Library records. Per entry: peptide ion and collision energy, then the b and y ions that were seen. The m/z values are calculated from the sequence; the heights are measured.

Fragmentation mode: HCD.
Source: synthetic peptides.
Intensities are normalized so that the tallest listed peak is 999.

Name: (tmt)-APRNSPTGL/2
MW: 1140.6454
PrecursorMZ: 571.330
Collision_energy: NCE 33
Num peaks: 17
132.102 100 y1+
189.123 300 y2+
290.171 80 y3+
301.207 999 b1+
334.706 330 b4++
378.222 450 b5++
387.224 899 y4+
426.748 90 b6++
474.256 180 y5+
477.272 529 b7++
505.783 629 b8++
554.361 40 b3+
588.299 30 y6+
668.404 50 b4+
755.436 80 b5+
841.453 859 y8+
953.537 50 b7+

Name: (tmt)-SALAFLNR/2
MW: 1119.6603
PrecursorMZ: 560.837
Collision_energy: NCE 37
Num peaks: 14
175.119 719 y1+
289.162 70 y2+
317.202 230 b1+
388.239 270 b2+
402.246 60 y3+
501.323 390 b3+
549.314 90 y4+
572.361 999 b4+
620.352 160 y5+
719.429 789 b5+
733.436 120 y6+
804.473 180 y7+
832.513 200 b6+
946.556 160 b7+

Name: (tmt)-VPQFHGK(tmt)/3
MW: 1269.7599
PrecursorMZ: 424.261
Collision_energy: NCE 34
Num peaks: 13
285.682 360 y3++
329.239 470 b1+
359.216 50 y4++
376.276 110 y1+
419.742 30 b5++
426.291 30 b2+
433.297 999 y2+
448.253 10 b6++
471.772 120 y6++
554.350 410 b3+
570.356 250 y3+
701.418 210 b4+
717.424 50 y4+

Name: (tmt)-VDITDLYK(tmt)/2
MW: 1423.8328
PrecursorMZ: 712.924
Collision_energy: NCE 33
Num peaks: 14
329.239 360 b1+
376.276 440 y1+
444.266 999 b2+
539.339 280 y2+
557.350 220 b3+
652.423 719 y3+
658.397 130 b4+
767.450 140 y4+
773.424 759 b5+
868.498 280 y5+
886.508 180 b6+
981.582 250 y6+
1049.572 100 b7+
1096.609 200 y7+

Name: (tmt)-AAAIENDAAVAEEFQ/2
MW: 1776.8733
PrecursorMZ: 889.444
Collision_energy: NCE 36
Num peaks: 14
147.076 769 y1+
294.145 659 y2+
301.207 176 b1+
372.244 187 b2+
443.282 581 b3+
556.366 999 b4+
685.408 615 b5+
799.451 165 b6+
914.478 735 b7+
985.515 549 b8+
1056.552 922 b9+
1155.621 208 b10+
1226.658 88 b11+
1355.700 44 b12+

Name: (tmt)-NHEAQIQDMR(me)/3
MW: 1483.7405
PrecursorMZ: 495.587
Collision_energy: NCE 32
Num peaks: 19
189.135 220 y1+
241.140 330 b2++
305.661 989 b3++
320.175 999 y2+
338.676 50 y5++
341.180 579 b4++
344.213 170 b1+
405.209 959 b5++
435.202 250 y3+
461.751 100 b6++
481.272 490 b2+
563.261 599 y4+
583.294 60 b8++
610.315 190 b3+
676.345 619 y5+
681.352 390 b4+
804.403 250 y6+
809.410 210 b5+
875.440 290 y7+

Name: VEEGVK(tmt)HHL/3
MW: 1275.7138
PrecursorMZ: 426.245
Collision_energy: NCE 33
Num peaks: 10
132.102 30 y1+
229.118 360 b2+
269.161 909 y2+
382.242 170 y4++
406.220 170 y3+
431.777 50 y5++
436.258 160 b6++
460.287 460 y6++
524.809 739 y7++
589.330 999 y8++

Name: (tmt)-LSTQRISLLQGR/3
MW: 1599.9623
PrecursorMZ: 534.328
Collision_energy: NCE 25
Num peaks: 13
175.119 656 y1+
232.140 156 y2+
237.145 31 y4++
343.254 219 b1+
360.199 250 y3+
408.250 999 b5++
430.286 187 b2+
464.793 94 b6++
471.796 94 y8++
473.283 468 y4+
508.309 281 b7++
531.334 375 b3+
535.825 94 y9++

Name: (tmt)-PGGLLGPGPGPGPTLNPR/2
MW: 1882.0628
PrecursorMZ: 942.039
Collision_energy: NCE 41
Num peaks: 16
175.119 230 y1+
272.172 470 y2+
384.244 290 b2+
441.266 899 b3+
554.350 999 b4+
580.315 190 y12++
667.434 559 b5+
724.456 549 b6+
851.473 180 y8+
878.530 480 b8+
1005.548 270 y10+
1032.604 310 b10+
1159.622 290 y12+
1186.678 130 b12+
1216.643 410 y13+
1329.727 140 y14+

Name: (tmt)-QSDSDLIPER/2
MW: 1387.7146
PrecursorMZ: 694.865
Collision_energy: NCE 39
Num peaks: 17
175.119 999 y1+
304.162 30 y2+
358.229 330 b1+
401.214 549 y3+
445.261 70 b2+
514.298 80 y4+
560.288 280 b3+
627.382 519 y5+
647.320 40 b4+
742.409 20 y6+
762.347 709 b5+
829.441 170 y7+
875.431 260 b6+
944.468 20 y8+
988.515 100 b7+
1031.500 60 y9+
1214.610 30 b9+

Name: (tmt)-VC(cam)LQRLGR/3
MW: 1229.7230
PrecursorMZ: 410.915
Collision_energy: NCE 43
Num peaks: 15
173.116 40 y3++
175.119 519 y1+
232.140 370 y2+
251.166 30 y4++
315.196 30 y5++
329.239 999 b1+
345.224 500 y3+
371.738 60 y6++
443.760 90 b5++
451.753 210 y7++
489.269 959 b2+
602.353 120 b3+
629.384 20 y5+
730.412 50 b4+
902.499 30 y7+

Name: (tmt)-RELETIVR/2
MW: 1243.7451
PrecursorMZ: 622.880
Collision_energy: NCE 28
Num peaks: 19
175.119 999 y1+
274.187 40 y2+
379.224 80 b4++
386.271 140 b1+
387.271 50 y3+
429.748 120 b5++
430.248 40 y7++
486.290 210 b6++
488.319 280 y4+
515.314 60 b2+
535.824 180 b7++
617.362 40 y5+
628.398 30 b3+
730.446 140 y6+
757.441 190 b4+
858.488 100 b5+
859.488 250 y7+
971.572 210 b6+
1070.641 380 b7+

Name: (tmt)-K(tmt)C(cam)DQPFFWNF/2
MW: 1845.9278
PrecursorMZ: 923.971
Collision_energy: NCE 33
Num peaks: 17
166.086 20 y1+
280.129 90 y2+
466.208 40 y3+
544.302 230 b5++
587.428 80 b1+
617.836 999 b6++
691.371 919 b7++
747.459 10 b2+
784.410 190 b8++
841.432 250 b9++
857.398 30 y6+
862.486 400 b3+
985.457 10 y7+
990.544 200 b4+
1087.597 10 b5+
1234.665 90 b6+
1381.734 80 b7+